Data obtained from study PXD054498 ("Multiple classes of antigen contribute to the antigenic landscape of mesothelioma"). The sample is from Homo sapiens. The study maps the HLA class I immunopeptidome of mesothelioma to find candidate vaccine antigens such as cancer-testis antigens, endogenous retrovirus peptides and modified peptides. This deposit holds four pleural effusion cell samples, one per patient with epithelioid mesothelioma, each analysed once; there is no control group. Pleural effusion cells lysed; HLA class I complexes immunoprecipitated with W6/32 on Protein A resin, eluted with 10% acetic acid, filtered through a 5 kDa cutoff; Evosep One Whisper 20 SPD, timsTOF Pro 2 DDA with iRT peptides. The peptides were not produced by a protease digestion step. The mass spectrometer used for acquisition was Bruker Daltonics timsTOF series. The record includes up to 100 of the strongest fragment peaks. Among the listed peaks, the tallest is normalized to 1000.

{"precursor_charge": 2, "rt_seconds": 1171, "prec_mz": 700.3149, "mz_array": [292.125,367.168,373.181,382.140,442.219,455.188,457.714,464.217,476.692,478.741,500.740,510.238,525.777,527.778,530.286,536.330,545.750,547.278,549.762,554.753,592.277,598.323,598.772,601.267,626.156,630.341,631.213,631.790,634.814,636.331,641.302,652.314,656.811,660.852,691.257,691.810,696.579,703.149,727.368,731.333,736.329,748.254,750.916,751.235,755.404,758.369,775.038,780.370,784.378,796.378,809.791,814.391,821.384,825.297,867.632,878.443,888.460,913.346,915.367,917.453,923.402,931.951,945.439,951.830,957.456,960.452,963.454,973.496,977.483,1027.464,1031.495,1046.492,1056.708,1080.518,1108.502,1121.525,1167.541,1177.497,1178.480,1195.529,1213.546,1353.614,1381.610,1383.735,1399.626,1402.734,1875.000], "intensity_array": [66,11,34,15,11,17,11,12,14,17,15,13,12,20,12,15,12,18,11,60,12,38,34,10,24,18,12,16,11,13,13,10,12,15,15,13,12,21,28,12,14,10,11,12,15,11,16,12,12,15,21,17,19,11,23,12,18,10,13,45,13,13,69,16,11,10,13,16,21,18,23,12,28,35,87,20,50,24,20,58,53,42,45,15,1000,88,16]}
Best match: SERPKESMYSW [0.99]
Modified residues: none; Intensity explained: 59%; Cleavages seen: 8 of 10; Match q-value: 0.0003; Source protein: Krueppel-like factor 10 (KLF10, Q13118); Residues: 20-30; Taxon: Homo sapiens; Observed mass: 1398.615 Da; Residues whose order the peaks leave open: S1-E2, P4-K5
Assigned peaks:
- y2, 292.125
- b3, 373.181
- int(SMY), 382.140
- int(PKES), 442.219
- y3, 455.188
- b8-H2O^2, 464.217
- b9-H2O^2, 545.750
- b9^2, 554.753
- y9^2, 592.277
- b5, 598.323
- b6, 727.368
- int(PKESMY), 736.329
- b7-H2O, 796.378
- b7, 814.391
- a8, 917.453
- b8, 945.439
- a9, 1080.518
- b9, 1108.502
- a10, 1167.541
- b10, 1195.529
- parent, 1399.626